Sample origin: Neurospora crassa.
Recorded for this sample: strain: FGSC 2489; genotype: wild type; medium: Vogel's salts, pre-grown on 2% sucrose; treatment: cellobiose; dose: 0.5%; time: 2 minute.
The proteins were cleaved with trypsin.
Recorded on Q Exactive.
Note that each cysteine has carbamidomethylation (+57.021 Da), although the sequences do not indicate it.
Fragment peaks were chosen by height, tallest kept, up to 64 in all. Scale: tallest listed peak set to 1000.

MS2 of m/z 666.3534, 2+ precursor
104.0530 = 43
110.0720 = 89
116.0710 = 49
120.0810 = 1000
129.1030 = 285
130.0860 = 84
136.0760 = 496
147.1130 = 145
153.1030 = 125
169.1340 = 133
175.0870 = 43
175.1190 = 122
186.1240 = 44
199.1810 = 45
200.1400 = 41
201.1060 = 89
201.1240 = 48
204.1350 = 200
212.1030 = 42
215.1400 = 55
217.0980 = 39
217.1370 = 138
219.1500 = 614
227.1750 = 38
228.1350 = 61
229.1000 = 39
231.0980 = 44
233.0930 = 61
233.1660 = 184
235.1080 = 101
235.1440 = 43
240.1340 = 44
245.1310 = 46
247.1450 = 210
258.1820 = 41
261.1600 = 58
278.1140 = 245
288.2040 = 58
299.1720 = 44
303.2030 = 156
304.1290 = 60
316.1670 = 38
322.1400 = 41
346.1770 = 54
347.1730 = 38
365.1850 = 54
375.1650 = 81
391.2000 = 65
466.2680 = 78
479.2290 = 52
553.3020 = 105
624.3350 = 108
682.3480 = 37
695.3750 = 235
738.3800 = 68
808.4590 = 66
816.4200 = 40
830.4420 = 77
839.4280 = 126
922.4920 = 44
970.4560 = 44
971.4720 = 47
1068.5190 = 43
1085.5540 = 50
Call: FVYNIAASYVGK
Certainty: near certain
Close rivals: none found
Bonds covered: 10 of 11
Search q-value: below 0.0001
Observed mass: 1330.692 Da
Residues whose order the peaks leave open: F1-V2
Fragment assignments:
104.0530 = 43 <?>
110.0720 = 89 <?>
116.0710 = 49 <?>
120.0810 = 1000 <Imm-F>
129.1030 = 285 <y1-H2O>
130.0860 = 84 <y1-NH3>
136.0760 = 496 <Imm-Y>
147.1130 = 145 <y1>
153.1030 = 125 <?>
169.1340 = 133 <?>
175.0870 = 43 <?>
175.1190 = 122 <?>
186.1240 = 44 <y2-H2O>
199.1810 = 45 <?>
200.1400 = 41 <int. NI-CO>
201.1060 = 89 <?>
201.1240 = 48 <?>
204.1350 = 200 <y2>
212.1030 = 42 <?>
215.1400 = 55 <?>
217.0980 = 39 <?>
217.1370 = 138 <?>
219.1500 = 614 <a2>
227.1750 = 38 <?>
228.1350 = 61 <int. NI>
229.1000 = 39 <?>
231.0980 = 44 <?>
233.0930 = 61 <?>
233.1660 = 184 <?>
235.1080 = 101 <?>
235.1440 = 43 <?>
240.1340 = 44 <?>
245.1310 = 46 <?>
247.1450 = 210 <b2>
258.1820 = 41 <?>
261.1600 = 58 <?>
278.1140 = 245 <int. YN>
288.2040 = 58 <?>
299.1720 = 44 <int. NIA>
303.2030 = 156 <y3>
304.1290 = 60 <int. ASY-H2O>
316.1670 = 38 <?>
322.1400 = 41 <int. ASY>
346.1770 = 54 <?>
347.1730 = 38 <?>
365.1850 = 54 <?>
375.1650 = 81 <?>
391.2000 = 65 <int. YNI>
466.2680 = 78 <y4>
479.2290 = 52 <?>
553.3020 = 105 <y5>
624.3350 = 108 <y6>
682.3480 = 37 <?>
695.3750 = 235 <y7>
738.3800 = 68 <?>
808.4590 = 66 <y8>
816.4200 = 40 <?>
830.4420 = 77 <?>
839.4280 = 126 <?>
922.4920 = 44 <y9>
970.4560 = 44 <?>
971.4720 = 47 <?>
1068.5190 = 43 <?>
1085.5540 = 50 <y10>